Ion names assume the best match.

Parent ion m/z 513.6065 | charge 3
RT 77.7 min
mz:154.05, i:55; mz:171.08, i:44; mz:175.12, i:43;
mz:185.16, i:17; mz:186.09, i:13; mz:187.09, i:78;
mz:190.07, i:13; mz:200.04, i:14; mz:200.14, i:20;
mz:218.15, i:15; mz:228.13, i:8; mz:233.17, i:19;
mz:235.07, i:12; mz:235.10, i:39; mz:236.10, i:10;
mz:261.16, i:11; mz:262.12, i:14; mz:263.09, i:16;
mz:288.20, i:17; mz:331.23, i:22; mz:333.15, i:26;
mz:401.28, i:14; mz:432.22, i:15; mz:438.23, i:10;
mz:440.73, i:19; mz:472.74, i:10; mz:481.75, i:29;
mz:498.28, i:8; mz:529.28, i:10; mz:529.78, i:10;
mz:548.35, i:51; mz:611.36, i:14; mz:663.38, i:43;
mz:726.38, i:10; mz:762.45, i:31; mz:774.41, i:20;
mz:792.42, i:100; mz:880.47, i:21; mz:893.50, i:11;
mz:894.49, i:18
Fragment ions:
175.12: y1 +R
498.28: y4 +HSV
611.36: y5 +I
726.38: y6 +N[+0.9840]
880.47: y8 +PG
440.73: y8++
261.16: b2 +IF
432.22: y8-NH3++
233.17: a2
Likeliest peptide: IFNIGNPGN[+0.9840]IHSVR (85%); something unlisted (15%)
PTMs: deamidation on N9 | Calculated mass: 1537.8001 Da | Mass error: -1.6 ppm | Intensity explained: 17% | Bonds covered: 6 of 13 | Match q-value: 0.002 | Order not fixed by the main ion series: I1-F2, N3-N6, P7-G8, H11-V13

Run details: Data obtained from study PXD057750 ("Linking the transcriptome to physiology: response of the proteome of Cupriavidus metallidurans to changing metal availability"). The sample under study is from Cupriavidus metallidurans CH34. Sample details: medium: Tris-buffered mineral salt medium with sodium gluconate. The peptides come from proteins digested with trypsin. Fragmentation was carried out by HCD, with Orbitrap Exploris 480 as the instrument.